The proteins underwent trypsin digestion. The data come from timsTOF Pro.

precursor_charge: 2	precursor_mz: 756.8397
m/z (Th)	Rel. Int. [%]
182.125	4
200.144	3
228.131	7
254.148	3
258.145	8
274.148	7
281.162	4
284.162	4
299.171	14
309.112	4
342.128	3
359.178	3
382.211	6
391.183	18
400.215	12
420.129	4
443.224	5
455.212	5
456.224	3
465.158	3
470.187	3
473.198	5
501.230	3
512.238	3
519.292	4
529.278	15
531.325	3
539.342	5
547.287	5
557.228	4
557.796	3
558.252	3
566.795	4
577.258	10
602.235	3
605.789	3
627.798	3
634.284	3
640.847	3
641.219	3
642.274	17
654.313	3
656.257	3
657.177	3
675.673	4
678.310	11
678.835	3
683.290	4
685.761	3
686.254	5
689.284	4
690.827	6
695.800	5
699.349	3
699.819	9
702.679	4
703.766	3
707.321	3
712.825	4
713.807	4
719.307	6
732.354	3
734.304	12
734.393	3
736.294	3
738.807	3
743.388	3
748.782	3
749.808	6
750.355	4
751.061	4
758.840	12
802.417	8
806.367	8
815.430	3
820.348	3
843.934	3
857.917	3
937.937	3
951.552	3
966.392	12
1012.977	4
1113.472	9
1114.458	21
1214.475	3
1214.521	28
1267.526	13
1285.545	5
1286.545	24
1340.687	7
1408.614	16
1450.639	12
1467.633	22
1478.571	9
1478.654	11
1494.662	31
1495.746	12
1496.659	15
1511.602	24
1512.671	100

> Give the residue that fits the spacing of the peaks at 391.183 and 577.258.
For a gap of 186.075, the match is tryptophan (W), with residue mass 186.079.

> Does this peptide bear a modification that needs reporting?
Affirmative: carbamidomethylation on C6.

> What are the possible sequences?
1. NLATFC(+57.02)QTWDEK	almost certain, 99%

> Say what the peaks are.
precursor = 1512.671; y9 = 1214.521; y3 = 391.183; b5-H2O = 529.278; b3 = 299.171; y10-H2O = 1267.526; y7 = 966.392; b4 = 400.215; y5 = 678.310; y4 = 577.258; y11++ = 699.819; y8 = 1113.472; y2-H2O = 258.145; y6 = 806.367; b2 = 228.131; b4-H2O = 382.211; y11-H2O++ = 690.827; b5 = 547.287; y10 = 1285.545; a5 = 519.292; b3-H2O = 281.162; y8++ = 557.228; b6 = 707.321; y10-H2O++ = 634.284